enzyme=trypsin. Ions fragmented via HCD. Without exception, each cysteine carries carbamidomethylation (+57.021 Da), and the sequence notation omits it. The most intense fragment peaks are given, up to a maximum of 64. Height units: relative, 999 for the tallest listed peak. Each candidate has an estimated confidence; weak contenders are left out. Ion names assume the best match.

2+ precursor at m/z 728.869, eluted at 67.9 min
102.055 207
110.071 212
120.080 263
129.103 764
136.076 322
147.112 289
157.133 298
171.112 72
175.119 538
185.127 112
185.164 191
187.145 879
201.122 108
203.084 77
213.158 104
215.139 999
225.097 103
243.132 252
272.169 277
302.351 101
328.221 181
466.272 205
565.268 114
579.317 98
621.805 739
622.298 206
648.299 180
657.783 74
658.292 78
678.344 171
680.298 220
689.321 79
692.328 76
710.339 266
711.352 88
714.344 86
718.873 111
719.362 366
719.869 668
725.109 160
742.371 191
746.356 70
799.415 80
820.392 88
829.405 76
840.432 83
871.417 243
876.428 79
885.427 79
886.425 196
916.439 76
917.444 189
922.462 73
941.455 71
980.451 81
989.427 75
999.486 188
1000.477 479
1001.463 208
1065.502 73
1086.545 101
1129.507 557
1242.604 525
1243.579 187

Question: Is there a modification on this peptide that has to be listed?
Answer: Nope.

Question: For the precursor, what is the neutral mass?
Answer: 1455.723 Da [(m/z − 1.00728) × 2].

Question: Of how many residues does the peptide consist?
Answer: Length: 11 residues.

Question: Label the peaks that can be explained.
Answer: y1 +K at 147.11, y4 +FRE at 579.32, y6 +EY at 871.42, y7 +E at 1000.48, y8 +E at 1129.51, y8++ at 565.27, y9 +L at 1242.60, y9++ at 621.81, y10++ +L at 678.34, b2 +TL at 215.14, b3 +L at 328.22, y1-H2O at 129.10, a2 at 187.15, prec-H2O++ at 719.87, int. LE at 243.13, imm. E at 102.06, imm. F at 120.08, imm. Y at 136.08

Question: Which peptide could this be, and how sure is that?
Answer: TLLEEEYFREK
How sure: 0.99
Could also be: -

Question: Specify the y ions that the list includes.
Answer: y1, y4, y6, y7, y8, y9 and y10.